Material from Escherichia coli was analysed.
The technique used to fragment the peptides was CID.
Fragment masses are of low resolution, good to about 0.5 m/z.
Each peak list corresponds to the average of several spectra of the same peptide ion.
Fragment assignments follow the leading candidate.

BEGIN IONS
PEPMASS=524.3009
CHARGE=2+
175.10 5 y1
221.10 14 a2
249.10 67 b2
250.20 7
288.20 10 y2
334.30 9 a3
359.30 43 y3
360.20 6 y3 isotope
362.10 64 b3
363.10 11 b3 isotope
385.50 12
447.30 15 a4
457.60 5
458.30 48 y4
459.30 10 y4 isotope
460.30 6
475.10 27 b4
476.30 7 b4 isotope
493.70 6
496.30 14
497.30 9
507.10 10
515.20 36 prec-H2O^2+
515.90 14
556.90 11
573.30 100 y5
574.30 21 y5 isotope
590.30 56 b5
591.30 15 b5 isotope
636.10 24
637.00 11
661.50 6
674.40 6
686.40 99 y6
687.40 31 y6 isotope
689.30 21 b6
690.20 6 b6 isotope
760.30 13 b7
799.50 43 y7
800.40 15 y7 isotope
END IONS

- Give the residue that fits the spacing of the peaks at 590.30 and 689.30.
  The residue mass of valine (V) is 99.07, which matches the gap of 99.00.

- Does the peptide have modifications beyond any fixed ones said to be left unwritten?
  Yep: cyclisation to pyroglutamate on Q1.

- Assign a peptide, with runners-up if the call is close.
  Q[Gln->pyro-Glu]HILDVALR
Probability: 99%

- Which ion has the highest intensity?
  m/z 573.30 is labelled y5, which refers to the last 5 residues (DVALR), charge 1+.

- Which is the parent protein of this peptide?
  HTH-type transcriptional regulator AcrR (acrR, P0ACS9), residues 14 to 22.